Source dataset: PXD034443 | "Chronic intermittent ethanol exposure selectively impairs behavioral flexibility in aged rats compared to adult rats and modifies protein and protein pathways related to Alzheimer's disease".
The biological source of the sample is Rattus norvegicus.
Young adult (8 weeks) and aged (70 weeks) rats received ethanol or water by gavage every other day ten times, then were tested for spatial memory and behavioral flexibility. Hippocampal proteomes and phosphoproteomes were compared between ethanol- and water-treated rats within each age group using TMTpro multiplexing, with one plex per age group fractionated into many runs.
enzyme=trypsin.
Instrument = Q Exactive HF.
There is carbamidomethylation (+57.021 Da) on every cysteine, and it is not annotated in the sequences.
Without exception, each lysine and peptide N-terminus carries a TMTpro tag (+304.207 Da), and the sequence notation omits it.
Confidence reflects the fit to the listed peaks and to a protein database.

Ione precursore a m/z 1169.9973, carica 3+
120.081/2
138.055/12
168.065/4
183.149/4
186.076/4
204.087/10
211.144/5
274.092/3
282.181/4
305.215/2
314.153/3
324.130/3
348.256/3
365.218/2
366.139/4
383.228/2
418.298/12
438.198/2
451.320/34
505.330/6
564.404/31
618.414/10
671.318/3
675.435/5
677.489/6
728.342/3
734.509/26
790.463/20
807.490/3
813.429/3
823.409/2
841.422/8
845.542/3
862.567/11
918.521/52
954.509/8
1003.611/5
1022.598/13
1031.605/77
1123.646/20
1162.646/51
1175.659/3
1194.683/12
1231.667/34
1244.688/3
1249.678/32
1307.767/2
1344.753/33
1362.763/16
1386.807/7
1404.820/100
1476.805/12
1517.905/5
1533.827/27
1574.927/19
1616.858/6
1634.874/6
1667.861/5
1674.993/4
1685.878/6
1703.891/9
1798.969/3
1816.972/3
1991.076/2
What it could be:
1. LSIGDQIMSINGTSLVGLPLATCQGIIK - 99%
Monoisotopic mass: 3506.9701 Da
Mass error: -0.0 ppm
Bonds covered: 25 of 27
Protein: Amyloid-beta A4 precursor protein-binding family A member 2 (Apba2, O35431)
Protein positions: 613-640
Species: Rattus norvegicus
Observed mass: 3506.970 Da
Fragment ions: 183.15 -> int(LP-28); 211.14 -> int(LP); 282.18 -> int(PLA); 305.22 -> cleaved tag; 383.23 -> int(PLAT); 418.30 -> b1; 451.32 -> y1; 505.33 -> b2; 564.40 -> y2; 618.41 -> b3; 671.32 -> int(PLATCQ); 675.44 -> b4; 677.49 -> y3; 734.51 -> y4; 790.46 -> b5; 845.54 -> y5-17; 862.57 -> y5; 918.52 -> b6; 1003.61 -> a7; 1022.60 -> y6; 1031.61 -> b7; 1123.65 -> y7; 1162.65 -> b8; 1194.68 -> y8; 1231.67 -> b9-18; 1249.68 -> b9; 1307.77 -> y9; 1344.75 -> b10-18; 1362.76 -> b10; 1386.81 -> y10-18; 1404.82 -> y10; 1476.81 -> b11; 1517.91 -> y11; 1533.83 -> b12; 1574.93 -> y12; 1616.86 -> b13-18; 1634.87 -> b13; 1703.89 -> b14-18; 1816.97 -> b15-18; 1991.08 -> b17